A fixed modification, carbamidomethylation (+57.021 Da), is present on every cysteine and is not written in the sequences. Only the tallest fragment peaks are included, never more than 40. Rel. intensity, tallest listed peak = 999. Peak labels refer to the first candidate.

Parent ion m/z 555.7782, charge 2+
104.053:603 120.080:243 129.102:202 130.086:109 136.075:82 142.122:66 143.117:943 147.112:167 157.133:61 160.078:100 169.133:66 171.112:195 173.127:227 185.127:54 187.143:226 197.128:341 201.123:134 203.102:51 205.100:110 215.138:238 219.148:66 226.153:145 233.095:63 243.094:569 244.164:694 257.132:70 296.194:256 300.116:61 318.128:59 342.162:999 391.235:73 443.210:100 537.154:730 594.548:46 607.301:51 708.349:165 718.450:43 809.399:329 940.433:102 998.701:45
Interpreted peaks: y1 at 147.112; y2 at 244.164; y3 at 391.235; y5 at 607.301; y6 at 708.349; y7 at 809.399; y8 at 940.433; b2 at 171.112; y1-H2O at 129.102; y1-NH3 at 130.086; y2-H2O at 226.153; a2 at 143.117; int(TT) at 203.102; int(MT-CO) at 205.100; int(MT) at 233.095; int(TTD-H2O) at 300.116; int(TTD) at 318.128; imm(M) at 104.053; imm(F) at 120.080
Best hit: GIMTTDTFPK
Match probability: 99%
Error: -0.8 ppm
Intensity explained: 49%
From protein: Arginine biosynthesis bifunctional protein ArgJ, mitochondrial (DASC09_041300, A0AAV5QPF2)
Neutral mass: 1109.542 Da
Order not shown by the fragments: G1-I2, D6-T7

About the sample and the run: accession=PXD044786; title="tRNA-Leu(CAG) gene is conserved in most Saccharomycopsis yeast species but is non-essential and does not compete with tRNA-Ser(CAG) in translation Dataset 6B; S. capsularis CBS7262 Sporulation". Sampled organism(s): Saccharomycopsis capsularis. Sample details: strain: CBS7262; material: cells; treatment: sporulation conditions; medium: YM agar; time: 24 days at 25°C. The digesting enzyme was trypsin. Data were collected on Q Exactive. Where isotope peaks gave a fragment's charge, it was converted to its singly charged m/z.